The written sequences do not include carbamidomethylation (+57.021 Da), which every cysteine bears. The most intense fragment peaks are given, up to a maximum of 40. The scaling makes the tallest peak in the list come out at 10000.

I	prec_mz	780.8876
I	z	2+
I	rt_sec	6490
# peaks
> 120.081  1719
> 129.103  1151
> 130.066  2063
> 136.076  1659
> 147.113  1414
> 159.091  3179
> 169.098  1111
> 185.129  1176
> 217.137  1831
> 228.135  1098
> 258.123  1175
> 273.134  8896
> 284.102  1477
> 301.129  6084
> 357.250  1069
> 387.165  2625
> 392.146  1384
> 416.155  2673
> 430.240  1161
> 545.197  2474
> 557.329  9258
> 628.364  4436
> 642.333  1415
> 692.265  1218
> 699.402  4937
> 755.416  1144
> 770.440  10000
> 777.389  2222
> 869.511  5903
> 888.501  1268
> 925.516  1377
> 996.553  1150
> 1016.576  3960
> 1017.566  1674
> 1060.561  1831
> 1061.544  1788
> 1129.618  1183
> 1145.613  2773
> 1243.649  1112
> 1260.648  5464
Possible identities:
1) NWDEFVAAAPALEK, 0.99
Modifications: none; Elemental formula: C72H105N17O22; Monoisotopic mass: 1559.7620 Da; Backbone bonds with an ion: 9 of 13; Stretches of unproven order: N1-W2, P10-E13
What each peak is: 120.081 is Imm-F; 129.103 is y1-H2O+; 147.113 is y1+; 159.091 is Imm-W; 169.098 is internal AP; 273.134 is a2+; 284.102 is b2-NH3+; 301.129 is b2+; 392.146 is internal DEF; 416.155 is b3+; 545.197 is b4+; 557.329 is y5+; 628.364 is y6+; 692.265 is b5+; 699.402 is y7+; 770.440 is y8+; 869.511 is y9+; 1016.576 is y10+; 1145.613 is y11+; 1260.648 is y12+
Likely also present: LAGSVGAVAEGWNGFAVLHTAASR, 3+, precursor 781.07. Ions: 185.129 is b2+; 642.333 is y6+; 755.416 is y7+; 925.516 is y9+; 1243.649 is y12+

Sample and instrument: The proteins underwent trypsin digestion. Precursors were fragmented using HCD; instrument: Orbitrap Exploris 480.